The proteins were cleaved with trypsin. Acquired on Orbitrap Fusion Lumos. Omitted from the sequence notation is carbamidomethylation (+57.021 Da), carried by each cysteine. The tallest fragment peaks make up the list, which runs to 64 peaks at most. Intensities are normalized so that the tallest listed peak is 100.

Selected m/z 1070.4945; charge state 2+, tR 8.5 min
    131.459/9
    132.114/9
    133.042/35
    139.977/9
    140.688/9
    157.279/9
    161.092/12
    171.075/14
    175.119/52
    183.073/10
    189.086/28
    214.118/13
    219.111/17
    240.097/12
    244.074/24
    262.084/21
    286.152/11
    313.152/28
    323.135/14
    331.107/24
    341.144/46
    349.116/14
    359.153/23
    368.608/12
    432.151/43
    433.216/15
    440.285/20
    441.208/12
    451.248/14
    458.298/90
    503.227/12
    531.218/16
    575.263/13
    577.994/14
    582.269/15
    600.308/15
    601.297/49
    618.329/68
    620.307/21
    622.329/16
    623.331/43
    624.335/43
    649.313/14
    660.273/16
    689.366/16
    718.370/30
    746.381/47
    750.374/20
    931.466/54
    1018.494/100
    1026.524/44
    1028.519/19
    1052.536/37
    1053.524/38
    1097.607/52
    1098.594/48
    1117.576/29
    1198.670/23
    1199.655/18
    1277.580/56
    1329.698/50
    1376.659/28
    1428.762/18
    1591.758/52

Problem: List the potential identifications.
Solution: STCTVGSAVCVSGQGACPTIK
ID confidence: secure, 99%

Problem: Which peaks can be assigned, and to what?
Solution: y4 at 458.298, y5 +C at 618.329, y6 +A at 689.366, y7 +G at 746.381, y9 +GQ at 931.466, y10 +S at 1018.494, y11 +V at 1117.576, y12 +C at 1277.580, y13 +V at 1376.659, y16 +GSA at 1591.758, b2 +ST at 189.086, b3 +C at 349.116, y4-H2O at 440.285, y5-H2O at 600.308, y5-NH3 at 601.297, b2-H2O at 171.075, b3-H2O at 331.107, b4-H2O at 432.151, b5-H2O at 531.218, a2 at 161.092, internal TC-H2O at 244.074, internal TC at 262.084, C(cam) immonium at 133.042

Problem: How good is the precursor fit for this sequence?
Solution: The calculated m/z is 1070.4952, so the error is -0.7 ppm.

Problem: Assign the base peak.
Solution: Ion y10 is the peak at m/z 1018.494: the last 10 residues (SGQGACPTIK), charge 1+.